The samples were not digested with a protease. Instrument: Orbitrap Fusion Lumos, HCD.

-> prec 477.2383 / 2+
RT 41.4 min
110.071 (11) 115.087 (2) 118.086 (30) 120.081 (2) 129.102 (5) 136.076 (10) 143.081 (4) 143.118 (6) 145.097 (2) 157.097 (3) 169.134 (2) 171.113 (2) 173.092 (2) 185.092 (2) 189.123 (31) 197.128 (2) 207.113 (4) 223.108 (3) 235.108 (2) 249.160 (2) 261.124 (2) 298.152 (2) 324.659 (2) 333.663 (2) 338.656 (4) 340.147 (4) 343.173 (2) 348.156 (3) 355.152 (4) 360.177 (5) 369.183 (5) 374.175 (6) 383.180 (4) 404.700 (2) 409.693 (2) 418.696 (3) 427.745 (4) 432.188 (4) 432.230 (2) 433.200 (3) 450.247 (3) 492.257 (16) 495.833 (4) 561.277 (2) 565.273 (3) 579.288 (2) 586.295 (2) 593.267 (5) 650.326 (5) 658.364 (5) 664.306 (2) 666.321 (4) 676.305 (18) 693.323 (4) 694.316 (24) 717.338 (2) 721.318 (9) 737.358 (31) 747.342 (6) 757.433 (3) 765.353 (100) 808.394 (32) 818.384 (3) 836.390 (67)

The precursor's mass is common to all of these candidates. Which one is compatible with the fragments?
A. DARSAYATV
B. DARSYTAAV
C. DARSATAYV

Option B, DARSYTAAV. Matched ions (b and y): 5 for A, 9 for B and 4 for C.

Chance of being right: 99%
Assigned peaks: int. AA-CO (115.087); y1 (118.086); immonium Y (136.076); int. AA (143.081); int. TA-CO (145.097); y2-H2O (171.113); int. TA (173.092); y2 (189.123); b6-H2O(2+) (338.656); b3 (343.173); b7-H2O(2+) (374.175); b7(2+) (383.180); b8-H2O(2+) (409.693); b8(2+) (418.696); a5 (565.273); b5 (593.267); a6 (666.321); b6-H2O (676.305); b6 (694.316); a7 (737.358); b7-H2O (747.342); b7 (765.353); a8 (808.394); b8-H2O (818.384); b8 (836.390)